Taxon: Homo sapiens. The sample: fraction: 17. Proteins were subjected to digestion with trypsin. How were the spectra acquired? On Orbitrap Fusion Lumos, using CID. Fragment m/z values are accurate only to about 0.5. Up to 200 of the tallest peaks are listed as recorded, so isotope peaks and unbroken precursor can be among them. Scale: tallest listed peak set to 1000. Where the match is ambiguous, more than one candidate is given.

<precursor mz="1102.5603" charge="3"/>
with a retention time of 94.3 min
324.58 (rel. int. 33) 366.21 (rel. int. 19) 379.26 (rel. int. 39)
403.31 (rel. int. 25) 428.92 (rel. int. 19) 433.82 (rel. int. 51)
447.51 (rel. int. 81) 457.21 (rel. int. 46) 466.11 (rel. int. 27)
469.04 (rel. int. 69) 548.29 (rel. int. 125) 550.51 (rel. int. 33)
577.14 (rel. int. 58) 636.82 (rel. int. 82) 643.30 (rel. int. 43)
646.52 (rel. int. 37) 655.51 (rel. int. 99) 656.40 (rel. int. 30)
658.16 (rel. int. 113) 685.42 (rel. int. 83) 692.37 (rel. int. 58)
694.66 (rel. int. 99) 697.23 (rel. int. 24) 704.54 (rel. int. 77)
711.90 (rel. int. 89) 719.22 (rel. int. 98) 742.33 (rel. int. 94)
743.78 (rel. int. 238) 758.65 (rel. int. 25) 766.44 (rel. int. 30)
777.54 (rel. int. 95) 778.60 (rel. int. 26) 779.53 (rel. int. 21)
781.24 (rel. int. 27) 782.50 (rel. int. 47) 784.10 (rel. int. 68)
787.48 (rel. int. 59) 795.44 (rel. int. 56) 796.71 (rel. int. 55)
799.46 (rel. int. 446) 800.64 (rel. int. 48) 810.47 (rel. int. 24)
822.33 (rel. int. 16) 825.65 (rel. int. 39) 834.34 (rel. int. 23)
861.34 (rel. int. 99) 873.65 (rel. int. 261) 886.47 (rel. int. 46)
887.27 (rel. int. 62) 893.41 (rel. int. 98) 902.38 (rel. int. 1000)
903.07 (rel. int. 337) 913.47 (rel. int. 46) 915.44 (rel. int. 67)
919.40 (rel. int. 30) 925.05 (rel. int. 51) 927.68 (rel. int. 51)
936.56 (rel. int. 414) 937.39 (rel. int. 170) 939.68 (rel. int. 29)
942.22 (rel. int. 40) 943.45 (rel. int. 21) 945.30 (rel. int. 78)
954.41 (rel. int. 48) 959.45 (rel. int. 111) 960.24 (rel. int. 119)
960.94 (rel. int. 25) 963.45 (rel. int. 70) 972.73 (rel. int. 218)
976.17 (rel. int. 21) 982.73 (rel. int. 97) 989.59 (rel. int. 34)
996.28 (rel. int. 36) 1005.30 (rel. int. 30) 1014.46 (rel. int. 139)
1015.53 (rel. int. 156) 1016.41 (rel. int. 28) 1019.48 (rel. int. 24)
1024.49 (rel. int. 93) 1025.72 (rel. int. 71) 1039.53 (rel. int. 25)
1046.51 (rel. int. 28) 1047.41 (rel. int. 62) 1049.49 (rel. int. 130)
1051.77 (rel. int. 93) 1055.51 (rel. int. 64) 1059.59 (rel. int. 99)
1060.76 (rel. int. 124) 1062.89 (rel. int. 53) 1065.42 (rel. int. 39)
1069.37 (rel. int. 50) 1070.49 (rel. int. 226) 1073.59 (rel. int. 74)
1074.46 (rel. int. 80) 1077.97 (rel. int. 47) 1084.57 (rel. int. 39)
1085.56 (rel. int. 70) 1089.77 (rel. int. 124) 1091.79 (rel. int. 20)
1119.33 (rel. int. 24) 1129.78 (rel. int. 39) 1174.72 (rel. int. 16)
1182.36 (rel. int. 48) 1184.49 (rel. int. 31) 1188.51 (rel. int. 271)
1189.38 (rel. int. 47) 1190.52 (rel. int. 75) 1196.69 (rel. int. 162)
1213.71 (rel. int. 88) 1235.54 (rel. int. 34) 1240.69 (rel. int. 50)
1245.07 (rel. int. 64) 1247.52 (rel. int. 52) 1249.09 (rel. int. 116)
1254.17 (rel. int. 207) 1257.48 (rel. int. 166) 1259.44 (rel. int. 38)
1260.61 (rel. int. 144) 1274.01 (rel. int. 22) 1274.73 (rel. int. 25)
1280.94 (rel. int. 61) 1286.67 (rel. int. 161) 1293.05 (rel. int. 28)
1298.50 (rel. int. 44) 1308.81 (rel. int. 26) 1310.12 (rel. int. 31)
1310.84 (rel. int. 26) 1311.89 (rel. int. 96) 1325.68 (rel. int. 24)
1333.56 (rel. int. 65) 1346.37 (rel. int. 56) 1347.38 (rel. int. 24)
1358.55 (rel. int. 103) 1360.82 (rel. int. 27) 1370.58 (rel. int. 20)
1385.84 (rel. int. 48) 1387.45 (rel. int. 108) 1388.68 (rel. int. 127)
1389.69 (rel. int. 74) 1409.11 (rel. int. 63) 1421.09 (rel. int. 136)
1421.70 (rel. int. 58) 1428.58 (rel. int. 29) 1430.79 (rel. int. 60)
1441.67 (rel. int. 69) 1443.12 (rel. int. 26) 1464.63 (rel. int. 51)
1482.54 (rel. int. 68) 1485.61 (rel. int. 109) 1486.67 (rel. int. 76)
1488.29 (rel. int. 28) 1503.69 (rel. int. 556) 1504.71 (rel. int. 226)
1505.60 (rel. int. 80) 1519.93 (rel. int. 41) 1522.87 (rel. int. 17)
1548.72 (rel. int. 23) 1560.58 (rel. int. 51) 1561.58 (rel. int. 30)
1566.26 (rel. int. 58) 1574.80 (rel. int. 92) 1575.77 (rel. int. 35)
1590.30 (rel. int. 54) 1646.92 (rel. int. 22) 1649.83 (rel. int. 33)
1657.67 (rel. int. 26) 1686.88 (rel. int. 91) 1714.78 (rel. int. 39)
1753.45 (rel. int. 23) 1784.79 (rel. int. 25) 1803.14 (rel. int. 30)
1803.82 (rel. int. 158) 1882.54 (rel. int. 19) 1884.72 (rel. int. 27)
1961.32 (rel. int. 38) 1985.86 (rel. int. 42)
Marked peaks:
| m/z | ion |
|---|---|
| 548.29 | y(3)+ |
| 655.51 | y(10)++ |
| 685.42 | y(4)+ |
| 711.90 | y(11)++ |
| 742.33 | y(5)+ |
| 799.46 | y(6)+ |
| 800.64 | y(6)+ isotope |
| 873.65 | y(14)++ |
| 902.38 | y(15)++ |
| 936.56 | y(7)+ |
| 937.39 | y(7)+ isotope |
| 959.45 | y(16)++ |
| 1015.53 | y(17)-NH3++ or y(17)-H2O++ |
| 1024.49 | y(17)++ |
| 1049.49 | y(8)+ |
| 1059.59 | y(18)++ |
| 1073.59 | b(8)+ |
| 1188.51 | b(9)+ |
| 1189.38 | b(9)+ isotope |
| 1196.69 | y(9)+ |
| 1254.17 | b(21)++ |
| 1260.61 | y(22)++ |
| 1388.68 | b(11)+ |
| 1389.69 | b(11)+ isotope |
| 1485.61 | b(12)-H2O+ |
| 1503.69 | b(12)+ |
| 1504.71 | b(12)+ isotope |
| 1657.67 | b(14)+ |
What it could be:
1) [TMT6plex]-IGEEQSAEDAEDGPPELLFIHGGHTAK[TMT6plex], probability 99%
PTMs: a TMT 6/10/11-plex tag on the N-terminus and a TMT 6/10/11-plex tag on K27
Formula: C139[13C]8H227N35[15N]2O49
Precursor error: -0.8 ppm
Intensity explained: 38%
Bonds covered: 17 of 26
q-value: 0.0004
Taxon: Homo sapiens
Precursor neutral mass: 3304.659 Da